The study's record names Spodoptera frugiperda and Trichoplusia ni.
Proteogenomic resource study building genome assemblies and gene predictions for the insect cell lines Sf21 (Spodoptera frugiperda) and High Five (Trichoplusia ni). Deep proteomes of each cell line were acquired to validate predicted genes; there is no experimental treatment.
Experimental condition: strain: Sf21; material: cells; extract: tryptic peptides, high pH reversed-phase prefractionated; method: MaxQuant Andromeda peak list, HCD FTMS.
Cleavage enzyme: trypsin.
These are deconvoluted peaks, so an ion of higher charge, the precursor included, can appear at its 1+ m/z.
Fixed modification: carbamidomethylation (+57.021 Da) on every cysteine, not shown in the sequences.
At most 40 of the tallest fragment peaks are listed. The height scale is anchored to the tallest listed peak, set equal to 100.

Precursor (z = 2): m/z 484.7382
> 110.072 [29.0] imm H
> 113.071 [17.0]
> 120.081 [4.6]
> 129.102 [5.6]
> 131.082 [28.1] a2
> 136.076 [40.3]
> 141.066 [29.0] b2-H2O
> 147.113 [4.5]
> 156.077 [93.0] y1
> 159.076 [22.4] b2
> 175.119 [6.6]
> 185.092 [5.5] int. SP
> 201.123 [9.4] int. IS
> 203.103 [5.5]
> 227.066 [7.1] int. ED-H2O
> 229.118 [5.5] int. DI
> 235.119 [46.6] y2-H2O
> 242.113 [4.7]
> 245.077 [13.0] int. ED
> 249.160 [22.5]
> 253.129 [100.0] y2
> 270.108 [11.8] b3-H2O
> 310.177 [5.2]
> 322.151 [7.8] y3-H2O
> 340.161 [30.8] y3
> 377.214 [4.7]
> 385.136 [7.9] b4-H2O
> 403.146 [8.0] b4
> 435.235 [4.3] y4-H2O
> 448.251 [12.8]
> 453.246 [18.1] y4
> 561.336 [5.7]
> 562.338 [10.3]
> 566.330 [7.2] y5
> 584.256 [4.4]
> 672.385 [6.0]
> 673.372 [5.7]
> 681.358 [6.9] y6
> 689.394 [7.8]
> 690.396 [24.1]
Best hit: GTEDIISPH [99%]
PTMs: none
Chemical formula: C41H65N11O16
Calculated mass: 967.4611 Da
Intensity explained: 71%
Bonds covered: 7 of 8
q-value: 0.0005
Neutral mass: 967.462 Da
Cleavage: one end was not made by the enzyme
Residues the ladder does not order: G1-T2